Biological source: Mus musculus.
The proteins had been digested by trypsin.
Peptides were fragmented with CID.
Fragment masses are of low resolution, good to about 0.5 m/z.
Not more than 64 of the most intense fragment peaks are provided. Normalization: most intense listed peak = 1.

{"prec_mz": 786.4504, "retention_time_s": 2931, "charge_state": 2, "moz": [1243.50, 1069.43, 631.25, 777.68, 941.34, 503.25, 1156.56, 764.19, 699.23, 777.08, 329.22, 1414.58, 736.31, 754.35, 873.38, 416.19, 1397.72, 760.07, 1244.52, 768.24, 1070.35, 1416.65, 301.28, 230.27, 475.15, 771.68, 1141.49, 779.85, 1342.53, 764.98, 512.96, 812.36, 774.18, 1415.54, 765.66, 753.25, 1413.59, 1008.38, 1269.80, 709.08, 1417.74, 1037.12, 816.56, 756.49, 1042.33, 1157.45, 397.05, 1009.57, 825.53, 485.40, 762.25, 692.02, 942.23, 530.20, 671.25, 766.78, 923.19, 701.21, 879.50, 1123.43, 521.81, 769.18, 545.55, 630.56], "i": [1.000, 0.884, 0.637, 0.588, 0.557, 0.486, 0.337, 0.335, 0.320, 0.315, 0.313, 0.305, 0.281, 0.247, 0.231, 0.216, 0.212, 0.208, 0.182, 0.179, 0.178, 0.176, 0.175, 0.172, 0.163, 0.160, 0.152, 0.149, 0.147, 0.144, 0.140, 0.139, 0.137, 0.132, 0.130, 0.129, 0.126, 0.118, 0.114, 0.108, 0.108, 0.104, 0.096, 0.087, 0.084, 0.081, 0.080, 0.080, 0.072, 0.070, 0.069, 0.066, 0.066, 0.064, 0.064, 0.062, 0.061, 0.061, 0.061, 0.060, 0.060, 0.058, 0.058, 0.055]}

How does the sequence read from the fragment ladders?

Neutral precursor mass: 1570.886 Da, from m/z 786.4504 at charge 2+.

For the y series, read from the C-terminus and start from water plus a proton (19.018):
y? 530.20: +511.18 = an unread stretch
y? 631.25: +101.05 = T
y? 760.07: +128.82 = E
y? 873.38: +113.31 = L/I
y? 1069.43: +196.05 = a gap, perhaps P + V
y? 1156.56: +87.13 = S
y? 1243.50: +86.94 = S
Last y ion to whole peptide (MH+): 328.39 = V with the terminal +229.16

b series from the N-terminal end, starting value H+ (1.007):
b1 329.22: +328.21 = V with the terminal +229.16
b2 416.19: +86.97 = S
b3 503.25: +87.06 = S
b5 699.23: +195.98 = a gap, perhaps P + V
b6 812.36: +113.13 = L/I
b7 941.34: +128.98 = E
b8 1042.33: +100.99 = T
b9 1141.49: +99.16 = V
b10 1269.80: +128.31 = Q
b11 1397.72: +127.92 = Q
Final b -> MH+ less water: 156.16 = R

Result: [TMT6plex]-VSS[195.98]LETVQQR, incomplete where a mass is shown. Mass does not tell L from I, so L stands for either.

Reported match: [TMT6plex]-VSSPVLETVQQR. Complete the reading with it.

PV accounts for the 195.98 gap (calc. 196.121).
The whole peptide comes to 1570.888 Da, against 1570.886 measured.

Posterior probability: 99%
Assignments:
301.28 → a1
329.22 → b1
416.19 → b2
475.15 → a3
485.40 → b3-H2O
503.25 → b3
530.20 → y4
631.25 → y5
671.25 → a5
699.23 → b5
760.07 → y6
777.68 → parent-H2O 2+
812.36 → b6
873.38 → y7
941.34 → b7
942.23 → b7 13C
1042.33 → b8
1069.43 → y9
1070.35 → y9 13C
1123.43 → b9-H2O
1141.49 → b9
1156.56 → y10
1157.45 → y10 13C
1243.50 → y11
1244.52 → y11 13C
1269.80 → b10
1397.72 → b11